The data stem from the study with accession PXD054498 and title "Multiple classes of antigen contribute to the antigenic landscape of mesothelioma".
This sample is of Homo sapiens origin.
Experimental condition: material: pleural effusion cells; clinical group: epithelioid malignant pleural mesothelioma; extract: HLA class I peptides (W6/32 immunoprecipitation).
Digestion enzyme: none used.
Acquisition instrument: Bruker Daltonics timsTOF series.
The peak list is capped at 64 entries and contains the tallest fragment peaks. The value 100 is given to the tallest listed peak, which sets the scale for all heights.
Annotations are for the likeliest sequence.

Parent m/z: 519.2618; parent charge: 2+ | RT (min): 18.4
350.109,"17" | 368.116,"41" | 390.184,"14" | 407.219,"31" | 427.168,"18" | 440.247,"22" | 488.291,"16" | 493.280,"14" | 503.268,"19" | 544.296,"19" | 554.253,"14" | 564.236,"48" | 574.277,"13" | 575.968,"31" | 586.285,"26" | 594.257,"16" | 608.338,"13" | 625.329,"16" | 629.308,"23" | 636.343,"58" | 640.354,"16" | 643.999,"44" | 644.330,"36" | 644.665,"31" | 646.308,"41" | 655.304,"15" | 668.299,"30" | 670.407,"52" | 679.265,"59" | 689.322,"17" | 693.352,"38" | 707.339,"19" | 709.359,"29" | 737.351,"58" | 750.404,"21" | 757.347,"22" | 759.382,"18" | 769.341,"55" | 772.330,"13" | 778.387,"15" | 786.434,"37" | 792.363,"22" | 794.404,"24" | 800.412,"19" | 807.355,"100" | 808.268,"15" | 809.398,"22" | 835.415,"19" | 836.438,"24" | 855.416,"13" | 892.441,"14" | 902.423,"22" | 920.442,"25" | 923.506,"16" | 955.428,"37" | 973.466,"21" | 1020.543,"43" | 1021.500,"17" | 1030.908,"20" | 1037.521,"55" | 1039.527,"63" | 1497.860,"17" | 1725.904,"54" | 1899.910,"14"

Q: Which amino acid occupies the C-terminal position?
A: Residue: valine (V).

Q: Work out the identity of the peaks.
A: 670.407 y6, 368.116 b3, 564.236 b5, 679.265 b6, 807.355 b7, 920.442 b8, 350.109 b3-H2O, 902.423 b8-H2O, 892.441 a8, 1037.521 p, 440.247 int PVDK

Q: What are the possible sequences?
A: DHDPVDKIV
Certainty: 99%

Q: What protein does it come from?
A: Heterogeneous nuclear ribonucleoproteins A2/B1 (HNRNPA2B1, P22626), residues 162 to 170.

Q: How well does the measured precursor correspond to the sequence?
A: The calculated value is m/z 519.2667, and the resulting error is -9.5 ppm.

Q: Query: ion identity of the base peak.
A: At m/z 807.355 the ion is b7, which denotes the first 7 residues (DHDPVDK), charge 1+.

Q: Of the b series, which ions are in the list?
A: b3, b5, b6, b7 and b8.